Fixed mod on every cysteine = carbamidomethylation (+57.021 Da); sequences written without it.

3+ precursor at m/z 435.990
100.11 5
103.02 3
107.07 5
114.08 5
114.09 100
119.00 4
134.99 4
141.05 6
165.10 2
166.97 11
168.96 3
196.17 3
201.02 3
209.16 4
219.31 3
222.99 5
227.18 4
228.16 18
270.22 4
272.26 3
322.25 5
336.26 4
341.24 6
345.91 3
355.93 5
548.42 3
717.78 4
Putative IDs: no confident match

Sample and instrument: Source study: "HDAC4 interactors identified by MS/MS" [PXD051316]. Organism(s): Homo sapiens. Experimental condition: strain: SK-LMS-1; material: cell lysate; genotype: HDAC4-GFP expression; treatment: HDAC4-GFP pull-down (GFP-Trap beads); extract: immunoprecipitate, in-gel trypsin digest; method: nano LC-MS/MS, Top20 data-dependent acquisition. Proteins were proteolysed with trypsin. Dissociation method: HCD.